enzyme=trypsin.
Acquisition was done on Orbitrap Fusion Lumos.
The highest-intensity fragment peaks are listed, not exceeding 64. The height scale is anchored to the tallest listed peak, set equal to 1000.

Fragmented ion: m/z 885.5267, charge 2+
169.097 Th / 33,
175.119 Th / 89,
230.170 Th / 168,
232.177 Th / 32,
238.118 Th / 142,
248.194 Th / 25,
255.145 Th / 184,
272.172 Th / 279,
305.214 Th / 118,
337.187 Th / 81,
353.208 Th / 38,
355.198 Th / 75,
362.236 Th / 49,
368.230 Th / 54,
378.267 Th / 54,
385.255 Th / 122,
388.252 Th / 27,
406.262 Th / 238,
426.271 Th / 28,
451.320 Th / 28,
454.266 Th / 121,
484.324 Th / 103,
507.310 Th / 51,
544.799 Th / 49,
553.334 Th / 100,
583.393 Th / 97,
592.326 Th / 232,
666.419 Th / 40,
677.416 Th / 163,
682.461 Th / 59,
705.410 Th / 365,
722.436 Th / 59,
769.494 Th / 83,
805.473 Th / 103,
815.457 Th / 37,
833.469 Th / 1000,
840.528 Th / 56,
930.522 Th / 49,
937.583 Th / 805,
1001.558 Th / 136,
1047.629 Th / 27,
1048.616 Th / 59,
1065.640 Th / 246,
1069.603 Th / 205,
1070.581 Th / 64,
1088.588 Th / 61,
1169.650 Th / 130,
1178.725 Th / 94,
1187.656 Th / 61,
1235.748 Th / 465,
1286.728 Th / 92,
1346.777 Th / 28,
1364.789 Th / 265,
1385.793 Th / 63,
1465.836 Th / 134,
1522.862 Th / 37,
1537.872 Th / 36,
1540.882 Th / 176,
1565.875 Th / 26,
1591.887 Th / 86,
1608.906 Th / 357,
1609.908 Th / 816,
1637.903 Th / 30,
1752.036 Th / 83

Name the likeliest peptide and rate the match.
(tmtpro)-TEGLQPASVVVLPR, 99%

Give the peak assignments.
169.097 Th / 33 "internal-PA",
175.119 Th / 89 "y1",
230.170 Th / 168 "none",
232.177 Th / 32 "none",
238.118 Th / 142 "none",
248.194 Th / 25 "none",
255.145 Th / 184 "y2-NH3",
272.172 Th / 279 "y2",
305.214 Th / 118 "intact tag",
337.187 Th / 81 "none",
353.208 Th / 38 "none",
355.198 Th / 75 "internal-PASV",
362.236 Th / 49 "none",
368.230 Th / 54 "y3-NH3",
378.267 Th / 54 "a1",
385.255 Th / 122 "y3",
388.252 Th / 27 "none",
406.262 Th / 238 "b1",
426.271 Th / 28 "none",
451.320 Th / 28 "none",
454.266 Th / 121 "internal-PASVV",
484.324 Th / 103 "y4",
507.310 Th / 51 "a2",
544.799 Th / 49 "none",
553.334 Th / 100 "internal-PASVVV",
583.393 Th / 97 "y5",
592.326 Th / 232 "b3",
666.419 Th / 40 "none",
677.416 Th / 163 "a4",
682.461 Th / 59 "y6",
705.410 Th / 365 "b4",
722.436 Th / 59 "none",
769.494 Th / 83 "y7",
805.473 Th / 103 "a5",
815.457 Th / 37 "b5-H2O",
833.469 Th / 1000 "b5",
840.528 Th / 56 "y8",
930.522 Th / 49 "b6",
937.583 Th / 805 "y9",
1001.558 Th / 136 "b7",
1047.629 Th / 27 "y10-H2O",
1048.616 Th / 59 "y10-NH3",
1065.640 Th / 246 "y10",
1069.603 Th / 205 "none",
1070.581 Th / 64 "b8-H2O",
1088.588 Th / 61 "b8",
1169.650 Th / 130 "b9-H2O",
1178.725 Th / 94 "y11",
1187.656 Th / 61 "b9",
1235.748 Th / 465 "y12",
1286.728 Th / 92 "b10",
1346.777 Th / 28 "y13-H2O",
1364.789 Th / 265 "y13",
1385.793 Th / 63 "b11",
1465.836 Th / 134 "none",
1522.862 Th / 37 "none",
1537.872 Th / 36 "none",
1540.882 Th / 176 "none",
1565.875 Th / 26 "none",
1591.887 Th / 86 "none",
1608.906 Th / 357 "none",
1609.908 Th / 816 "none",
1637.903 Th / 30 "none",
1752.036 Th / 83 "none"

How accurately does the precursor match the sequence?
Theory gives m/z 885.5259; the error is then +0.9 ppm.

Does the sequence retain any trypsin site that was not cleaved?
Missed sites: 0.

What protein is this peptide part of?
D-glutamate cyclase, mitochondrial (Dglucy, Q8BH86), residues 31 to 44.